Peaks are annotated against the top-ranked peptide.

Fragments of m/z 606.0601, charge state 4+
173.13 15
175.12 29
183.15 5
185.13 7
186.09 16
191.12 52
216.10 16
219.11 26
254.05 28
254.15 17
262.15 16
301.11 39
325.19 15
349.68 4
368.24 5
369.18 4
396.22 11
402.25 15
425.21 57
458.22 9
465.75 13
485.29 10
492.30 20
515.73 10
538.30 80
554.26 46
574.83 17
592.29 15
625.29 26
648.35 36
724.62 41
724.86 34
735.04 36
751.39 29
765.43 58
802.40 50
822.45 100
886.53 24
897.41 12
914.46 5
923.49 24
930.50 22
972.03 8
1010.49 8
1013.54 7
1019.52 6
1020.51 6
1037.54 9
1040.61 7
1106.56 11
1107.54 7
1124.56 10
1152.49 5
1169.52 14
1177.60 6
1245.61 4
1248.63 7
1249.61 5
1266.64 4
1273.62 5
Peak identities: 175.12 y_1 +R; 402.25 y_3 +LN; 802.40 y_7; 930.50 y_8 +K; 465.75 y_8^2+; 923.49 y_17^2+; 972.03 y_18^2+ +P; 648.35 y_18^3+; 735.04 y_20^3+ +ME; 219.11 b_2 +AF; 1010.49 b_19^2+; 914.46 b_8-H2O; 458.22 b_8-NH3^2+; 191.12 a_2
Suggested sequence: AFMEPLRSNASTSVKGDLDLNR (confidence 90%)
Modifications: none
Formula: C102H169N31O35S
Explained intensity: 27%
Backbone bonds with an ion: 7 of 21
Protein: Probable JmjC domain-containing histone demethylation protein 2C (Jmjd1c, Q69ZK6)
Protein's organism: Mus musculus
Precursor neutral mass: 2420.211 Da

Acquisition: Sampled organism(s): Mus musculus. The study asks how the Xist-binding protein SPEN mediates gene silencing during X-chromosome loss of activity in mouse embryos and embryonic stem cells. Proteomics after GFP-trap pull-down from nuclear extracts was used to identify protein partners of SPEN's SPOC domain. Conditions of this sample: material: nuclear extract; extract: GFP-trap immunoprecipitate. The proteins had been digested by trypsin. MS/MS on Q Exactive HF-X, fragmentation by HCD.